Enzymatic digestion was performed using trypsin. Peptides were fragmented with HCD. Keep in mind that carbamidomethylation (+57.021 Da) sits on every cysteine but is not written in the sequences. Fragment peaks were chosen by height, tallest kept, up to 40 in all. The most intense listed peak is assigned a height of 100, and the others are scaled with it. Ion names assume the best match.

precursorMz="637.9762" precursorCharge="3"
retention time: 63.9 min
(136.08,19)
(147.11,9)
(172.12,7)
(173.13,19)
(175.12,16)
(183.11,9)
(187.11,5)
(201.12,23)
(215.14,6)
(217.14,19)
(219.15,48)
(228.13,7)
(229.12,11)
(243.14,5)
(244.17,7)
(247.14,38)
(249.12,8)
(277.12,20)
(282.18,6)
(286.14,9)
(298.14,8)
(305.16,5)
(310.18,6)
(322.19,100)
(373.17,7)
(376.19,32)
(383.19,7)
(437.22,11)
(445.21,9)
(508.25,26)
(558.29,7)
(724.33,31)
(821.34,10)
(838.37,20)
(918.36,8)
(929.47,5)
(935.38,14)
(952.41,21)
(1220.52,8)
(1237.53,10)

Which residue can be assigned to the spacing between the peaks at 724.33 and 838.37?
gap=114.04; residue=asparagine (N); residue mass=114.04

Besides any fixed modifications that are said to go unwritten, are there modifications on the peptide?
Nope.

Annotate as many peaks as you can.
ion	m/z
y1 +R	175.12
y2 +F	322.19
y3 +D	437.22
y4 +A	508.25
y6 +SE	724.33
y7 +N	838.37
y8 +N	952.41
b2 +VF	247.14
b3 +E	376.19
y2-NH3	305.16
y8-NH3	935.38
y11-NH3	1220.52
a2	219.15
internal SL-CO	173.13
internal SL-H2O	183.11
internal VS	187.11
internal SL	201.12
internal LN	228.13
internal EV	229.12
internal FE-CO	249.12
internal FE	277.12
internal LGD	286.14
internal SLGD	373.17

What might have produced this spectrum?
VFEVSLGDLNNSEADFR, probability 0.99

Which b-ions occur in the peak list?
b2 and b3.

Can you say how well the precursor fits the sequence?
m/z (calc) = 637.9743; error = +3.0 ppm.